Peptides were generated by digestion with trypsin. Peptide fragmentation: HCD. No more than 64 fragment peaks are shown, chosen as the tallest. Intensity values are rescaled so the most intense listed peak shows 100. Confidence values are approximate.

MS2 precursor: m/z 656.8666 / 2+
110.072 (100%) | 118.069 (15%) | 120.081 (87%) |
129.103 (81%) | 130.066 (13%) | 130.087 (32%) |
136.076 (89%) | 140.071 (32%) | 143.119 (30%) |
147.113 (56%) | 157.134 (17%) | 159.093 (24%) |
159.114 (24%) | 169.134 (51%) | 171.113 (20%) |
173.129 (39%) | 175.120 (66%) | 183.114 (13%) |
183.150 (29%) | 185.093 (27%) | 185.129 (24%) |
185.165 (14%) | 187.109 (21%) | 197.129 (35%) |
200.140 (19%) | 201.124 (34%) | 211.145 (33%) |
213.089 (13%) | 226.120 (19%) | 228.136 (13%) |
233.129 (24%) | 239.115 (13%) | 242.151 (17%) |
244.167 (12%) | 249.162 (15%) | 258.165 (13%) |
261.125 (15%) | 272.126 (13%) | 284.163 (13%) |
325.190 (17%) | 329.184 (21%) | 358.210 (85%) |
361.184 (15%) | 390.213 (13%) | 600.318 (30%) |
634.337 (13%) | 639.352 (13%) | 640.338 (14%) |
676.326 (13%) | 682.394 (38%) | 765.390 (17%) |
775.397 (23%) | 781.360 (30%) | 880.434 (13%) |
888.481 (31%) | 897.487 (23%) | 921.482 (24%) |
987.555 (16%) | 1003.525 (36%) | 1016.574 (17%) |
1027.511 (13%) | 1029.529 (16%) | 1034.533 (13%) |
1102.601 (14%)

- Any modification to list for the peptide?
  No modification to report.

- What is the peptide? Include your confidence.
  IPVSSFPQVPGGK
Match probability: 0.99

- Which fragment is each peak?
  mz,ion
120.081,imm F
129.103,y1-H2O
130.087,y1-NH3
147.113,y1
183.150,a2
187.109,y2-NH3
211.145,b2
284.163,internal PVS
325.190,internal PQV
358.210,y4
682.394,y7
1003.525,y10
1102.601,y11

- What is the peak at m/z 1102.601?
  At m/z 1102.601 the ion is y11, which denotes the last 11 residues (VSSFPQVPGGK), charge 1+.

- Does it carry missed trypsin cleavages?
  Missed sites: 0.

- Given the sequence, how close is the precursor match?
  The mass error is 0.0 ppm, as the calculated m/z is 656.8666.